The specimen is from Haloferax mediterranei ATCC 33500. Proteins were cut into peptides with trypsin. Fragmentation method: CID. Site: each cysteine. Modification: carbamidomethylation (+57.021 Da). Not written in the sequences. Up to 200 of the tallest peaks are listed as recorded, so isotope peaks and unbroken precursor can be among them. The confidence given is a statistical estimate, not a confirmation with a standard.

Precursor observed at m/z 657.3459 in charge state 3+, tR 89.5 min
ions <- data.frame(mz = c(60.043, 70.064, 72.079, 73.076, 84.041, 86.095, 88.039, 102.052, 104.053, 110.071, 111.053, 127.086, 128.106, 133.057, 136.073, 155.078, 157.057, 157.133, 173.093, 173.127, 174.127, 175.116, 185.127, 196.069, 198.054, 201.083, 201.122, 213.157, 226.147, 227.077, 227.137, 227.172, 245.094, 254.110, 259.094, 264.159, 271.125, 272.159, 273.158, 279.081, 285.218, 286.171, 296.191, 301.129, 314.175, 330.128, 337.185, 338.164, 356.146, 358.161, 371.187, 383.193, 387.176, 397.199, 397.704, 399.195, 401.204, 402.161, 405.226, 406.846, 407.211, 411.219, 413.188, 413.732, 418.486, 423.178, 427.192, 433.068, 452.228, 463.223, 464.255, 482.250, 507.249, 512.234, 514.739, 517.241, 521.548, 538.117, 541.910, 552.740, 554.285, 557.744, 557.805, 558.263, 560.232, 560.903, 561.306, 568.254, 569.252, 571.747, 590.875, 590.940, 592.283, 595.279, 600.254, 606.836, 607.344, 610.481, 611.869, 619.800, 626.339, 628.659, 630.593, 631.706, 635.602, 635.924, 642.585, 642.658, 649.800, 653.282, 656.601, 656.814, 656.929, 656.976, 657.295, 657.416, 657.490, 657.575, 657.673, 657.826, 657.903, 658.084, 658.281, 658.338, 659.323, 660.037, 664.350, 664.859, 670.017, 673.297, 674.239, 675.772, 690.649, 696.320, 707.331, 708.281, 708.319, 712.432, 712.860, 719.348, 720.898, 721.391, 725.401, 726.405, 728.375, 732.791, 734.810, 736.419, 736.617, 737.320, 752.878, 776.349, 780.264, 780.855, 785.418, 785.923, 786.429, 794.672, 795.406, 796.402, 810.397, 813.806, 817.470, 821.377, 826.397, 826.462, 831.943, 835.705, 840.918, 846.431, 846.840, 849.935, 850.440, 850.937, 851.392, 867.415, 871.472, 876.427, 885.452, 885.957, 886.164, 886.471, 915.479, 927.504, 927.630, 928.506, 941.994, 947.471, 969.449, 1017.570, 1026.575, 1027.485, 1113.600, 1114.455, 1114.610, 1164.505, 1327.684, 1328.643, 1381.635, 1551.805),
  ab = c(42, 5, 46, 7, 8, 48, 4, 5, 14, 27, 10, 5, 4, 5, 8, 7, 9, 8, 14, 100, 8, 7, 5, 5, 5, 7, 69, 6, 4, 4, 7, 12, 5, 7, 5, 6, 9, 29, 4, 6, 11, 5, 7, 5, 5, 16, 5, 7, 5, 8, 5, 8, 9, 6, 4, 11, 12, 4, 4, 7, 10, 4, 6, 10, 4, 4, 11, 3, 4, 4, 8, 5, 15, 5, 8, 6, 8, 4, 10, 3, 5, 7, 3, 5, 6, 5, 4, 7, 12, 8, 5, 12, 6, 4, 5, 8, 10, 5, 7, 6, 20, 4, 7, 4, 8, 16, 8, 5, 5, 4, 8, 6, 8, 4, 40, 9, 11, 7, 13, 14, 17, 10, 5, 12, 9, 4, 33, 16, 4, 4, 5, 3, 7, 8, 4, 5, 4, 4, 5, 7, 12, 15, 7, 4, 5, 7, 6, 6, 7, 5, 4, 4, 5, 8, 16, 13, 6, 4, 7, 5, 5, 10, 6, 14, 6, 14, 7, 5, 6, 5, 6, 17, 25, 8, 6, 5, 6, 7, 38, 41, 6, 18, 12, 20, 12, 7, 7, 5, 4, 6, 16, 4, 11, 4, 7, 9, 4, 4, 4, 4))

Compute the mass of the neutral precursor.
That works out to 1969.016 Da: (m/z − 1.00728) × 3.

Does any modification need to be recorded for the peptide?
No, nothing to report.

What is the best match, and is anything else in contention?
1. SLAEELDVSVTTVSNHLR | 99%

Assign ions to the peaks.
ion	m/z
immonium V	72.079
immonium L/I	86.095
immonium D	88.039
immonium H	110.071
int LA-CO	157.133
a2	173.127
y1	175.116
int LA	185.127
b2	201.122
int EE	259.094
b3	272.159
int AEE	330.128
int ELD	358.161
b4-H2O	383.193
b4	401.204
y7 2+	413.732
int SNHL	452.228
y8 2+	464.255
b5-H2O	512.234
y11 2+	606.836
y5	626.339
y12 2+	664.350
y13 2+	720.898
y6	725.401
y6 M+1	726.405
y14 2+	785.418
y14 2+ M+1	785.923
y14 2+ M+2	786.429
y7	826.462
y15-H2O 2+	840.918
y15 2+	849.935
y15 2+ M+1	850.440
y15 2+ M+2	850.937
y16 2+	885.452
y16 2+ M+1	885.957
y8	927.504
y8 M+1	928.506
y17 2+	941.994
y9	1026.575
y10	1113.600
y10 M+1	1114.610
y12	1327.684
y14-H2O	1551.805

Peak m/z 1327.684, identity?
Identity of m/z 1327.684: y12 - the last 12 residues (DVSVTTVSNHLR), charge 1+.